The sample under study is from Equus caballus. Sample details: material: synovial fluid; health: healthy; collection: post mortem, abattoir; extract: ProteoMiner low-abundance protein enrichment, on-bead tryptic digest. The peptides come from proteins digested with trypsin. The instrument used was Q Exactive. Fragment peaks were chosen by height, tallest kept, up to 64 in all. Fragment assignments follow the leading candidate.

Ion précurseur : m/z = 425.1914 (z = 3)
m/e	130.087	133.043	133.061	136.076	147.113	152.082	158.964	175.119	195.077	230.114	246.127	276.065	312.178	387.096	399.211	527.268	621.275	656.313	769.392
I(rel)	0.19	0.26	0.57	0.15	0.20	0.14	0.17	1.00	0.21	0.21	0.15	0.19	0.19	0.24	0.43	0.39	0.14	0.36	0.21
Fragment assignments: imm C(cam) at 133.043, y1 at 175.119, b2 at 230.114, int. DC[+57.0215] at 276.065, y2 at 312.178, y3 at 399.211, y4 at 527.268, y5 at 656.313, y6 at 769.392
Peptide call: TQDC[+57.0215]LEQSHR
ID confidence: 0.99
Could also be: none
Mods: carbamidomethylation on C4 | Chemical formula: C49H80N18O20S | Monoisotopic mass: 1272.5517 Da | Precursor mass error: +0.5 ppm | Bonds covered: 7 of 9 | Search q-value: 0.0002 | Protein: Coagulation factor VII (F7, F7ABW7) | Residues: 347-356 | Species: Equus caballus | Order taken from the database: T1-Q2, D3-C4